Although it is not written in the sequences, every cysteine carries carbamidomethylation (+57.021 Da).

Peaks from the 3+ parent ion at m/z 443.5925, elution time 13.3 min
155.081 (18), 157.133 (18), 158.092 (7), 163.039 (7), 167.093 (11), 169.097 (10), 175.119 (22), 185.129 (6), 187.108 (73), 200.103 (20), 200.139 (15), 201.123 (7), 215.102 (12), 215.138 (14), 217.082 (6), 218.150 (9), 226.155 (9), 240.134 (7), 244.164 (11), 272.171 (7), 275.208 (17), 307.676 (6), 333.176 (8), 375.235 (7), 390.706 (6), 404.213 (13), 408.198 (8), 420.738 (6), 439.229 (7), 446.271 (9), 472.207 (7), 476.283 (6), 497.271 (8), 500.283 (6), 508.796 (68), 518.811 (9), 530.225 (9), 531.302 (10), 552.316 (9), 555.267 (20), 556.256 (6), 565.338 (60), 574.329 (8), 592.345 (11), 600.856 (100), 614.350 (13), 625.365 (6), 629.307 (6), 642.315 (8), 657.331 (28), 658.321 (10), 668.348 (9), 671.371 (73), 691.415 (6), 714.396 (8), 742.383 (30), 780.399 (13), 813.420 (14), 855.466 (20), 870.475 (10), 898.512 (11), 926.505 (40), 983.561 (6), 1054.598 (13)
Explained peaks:
y2 +KK: 275.208
y9^2: 508.796
y10^2 +I: 565.338
y11^2 +A: 600.856
b3 +GAA: 200.103
y9-NH3^2: 500.283
y11-NH3^2: 592.345
Proposed peptide: GAAISRAENALKK
Probability correct: 90%
Competing matches: none in contention
Modified residues: none | Formula: C56H101N19O18 | Matched intensity: 27% | Cleavages seen: 4 of 12 | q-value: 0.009 | Neutral mass: 1327.756 Da
Likely interfering peptide: DVGPIAGEK, 2+, precursor 443.24. Ions: b2 215.102, y3 333.176, y4 404.213, y6 614.350, y7 671.371

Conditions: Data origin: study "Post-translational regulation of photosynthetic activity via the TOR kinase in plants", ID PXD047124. Derived from Nicotiana benthamiana. Sample details: material: leaf; treatment: vehicle (DMSO). The digestion used trypsin. Instrument: Q Exactive; fragmentation: HCD.